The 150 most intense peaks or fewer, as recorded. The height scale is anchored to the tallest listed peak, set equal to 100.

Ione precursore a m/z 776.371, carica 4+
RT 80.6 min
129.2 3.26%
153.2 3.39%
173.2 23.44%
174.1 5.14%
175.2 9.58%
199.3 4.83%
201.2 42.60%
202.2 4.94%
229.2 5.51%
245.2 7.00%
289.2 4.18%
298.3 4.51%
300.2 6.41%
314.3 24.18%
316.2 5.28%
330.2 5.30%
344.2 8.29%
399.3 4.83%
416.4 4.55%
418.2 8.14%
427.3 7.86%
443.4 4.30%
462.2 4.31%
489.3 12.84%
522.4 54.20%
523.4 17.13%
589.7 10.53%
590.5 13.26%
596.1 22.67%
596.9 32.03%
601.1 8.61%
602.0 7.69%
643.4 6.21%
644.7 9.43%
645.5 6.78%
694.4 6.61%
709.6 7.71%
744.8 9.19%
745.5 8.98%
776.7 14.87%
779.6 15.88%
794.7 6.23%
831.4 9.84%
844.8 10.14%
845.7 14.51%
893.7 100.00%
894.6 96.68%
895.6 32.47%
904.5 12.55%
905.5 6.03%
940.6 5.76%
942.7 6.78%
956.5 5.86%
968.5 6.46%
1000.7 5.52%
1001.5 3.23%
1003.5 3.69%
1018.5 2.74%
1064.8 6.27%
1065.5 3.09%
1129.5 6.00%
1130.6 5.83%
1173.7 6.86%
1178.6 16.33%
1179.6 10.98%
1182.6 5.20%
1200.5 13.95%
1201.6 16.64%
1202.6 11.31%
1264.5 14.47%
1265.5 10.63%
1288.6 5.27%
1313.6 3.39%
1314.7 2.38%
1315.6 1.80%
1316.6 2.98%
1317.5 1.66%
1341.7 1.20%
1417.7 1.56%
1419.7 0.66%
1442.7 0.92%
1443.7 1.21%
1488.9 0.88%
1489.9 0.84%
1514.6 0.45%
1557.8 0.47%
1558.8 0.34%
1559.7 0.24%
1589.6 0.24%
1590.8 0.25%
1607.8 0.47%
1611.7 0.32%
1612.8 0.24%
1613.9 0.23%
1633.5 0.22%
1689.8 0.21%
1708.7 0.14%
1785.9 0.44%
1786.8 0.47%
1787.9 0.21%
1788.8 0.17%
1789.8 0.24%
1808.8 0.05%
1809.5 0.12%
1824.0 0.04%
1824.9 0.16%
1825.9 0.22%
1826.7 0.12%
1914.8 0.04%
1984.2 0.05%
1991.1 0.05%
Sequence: SLLLTDISMEN(deam)VPMDTYPIHHGDPSYR (good)
Modified residues: deamidation on N11
Formula: C136H208N34O45S2
Theoretical neutral mass: 3101.4474 Da
Bonds covered: 14 of 26
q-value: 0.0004
Protein: Neurofibromin (NF1, P21359)
Location: 2460-2486
Precursor neutral mass: 3101.455 Da
Interpreted peaks: y1 +R 175.2, y4 +PSY 522.4, y6 +GD 694.4, y7 +H 831.4, y7^2 416.4, y8 +H 968.5, y10 +PI 1178.6, y10^2 589.7, y13 +DTY 1557.8, y13^2 779.6, y14^2 +M 844.8, y15 +P 1785.9, y15^2 893.7, y15^3 596.1, y17^2 +N(deam)V 1000.7, b2 +SL 201.2, b3 +L 314.3, b4 +L 427.3, b6 +TD 643.4, b9-18 956.5, b11-18 1200.5, b11-17 1201.6, a2 173.2, a4 399.3, y4 iso1 523.4, y10 iso1 1179.6, b11-17 iso1 1202.6, y13 iso1 1558.8, y15 iso1 1786.8

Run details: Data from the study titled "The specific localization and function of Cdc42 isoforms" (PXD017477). Material from Homo sapiens was analysed. Experimental condition: strain: HEK; material: cell lysate; extract: GFP-Trap immunoprecipitation, on-bead trypsin/LysC digest; time: 2 days after transfection. Proteins were digested with trypsin. MS2 spectra: HCD, acquired on Orbitrap Fusion. Expect fragment mass errors of up to 0.5 m/z.